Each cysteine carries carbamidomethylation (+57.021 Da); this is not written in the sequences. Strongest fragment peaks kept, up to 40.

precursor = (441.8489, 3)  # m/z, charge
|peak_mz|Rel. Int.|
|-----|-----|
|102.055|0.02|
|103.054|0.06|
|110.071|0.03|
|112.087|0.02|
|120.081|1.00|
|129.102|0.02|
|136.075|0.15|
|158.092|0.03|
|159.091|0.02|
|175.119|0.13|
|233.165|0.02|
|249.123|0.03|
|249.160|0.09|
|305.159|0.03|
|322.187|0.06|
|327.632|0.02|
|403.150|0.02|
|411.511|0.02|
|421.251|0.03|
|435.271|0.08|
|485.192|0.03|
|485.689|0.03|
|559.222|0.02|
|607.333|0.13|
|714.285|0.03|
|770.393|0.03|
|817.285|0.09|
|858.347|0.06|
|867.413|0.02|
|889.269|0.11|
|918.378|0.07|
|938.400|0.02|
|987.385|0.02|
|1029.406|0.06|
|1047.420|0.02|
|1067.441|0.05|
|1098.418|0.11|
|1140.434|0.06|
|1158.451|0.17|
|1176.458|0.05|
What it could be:
  FEELCGDLFR, carrying a calcium ion in place of two protons (+37.947 Da) at an undetermined site (prob. 0.90)
Peak annotations: 175.119 y1 | 322.187 y2 | 435.271 y3 | 403.150 y6^2 | 918.378 y7 | 1047.420 y8 | 1176.458 y9 | 889.269 b7 | 158.092 y1-NH3 | 305.159 y2-NH3 | 1029.406 y8-H2O | 1158.451 y9-H2O | 249.123 a2 | 102.055 E immonium | 112.087 R-NH3 immonium | 120.081 F immonium

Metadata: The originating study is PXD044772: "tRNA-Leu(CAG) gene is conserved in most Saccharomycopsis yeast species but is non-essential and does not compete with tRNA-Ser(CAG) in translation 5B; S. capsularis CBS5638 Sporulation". Sampled organism(s): Saccharomycopsis capsularis. Sample conditions: strain: CBS5638; material: cells; treatment: sporulation; time: 24 days; medium: YM agar. Digestion enzyme: trypsin. The instrument used was Q Exactive. Charge deconvolution was applied to those fragments whose charge was readable.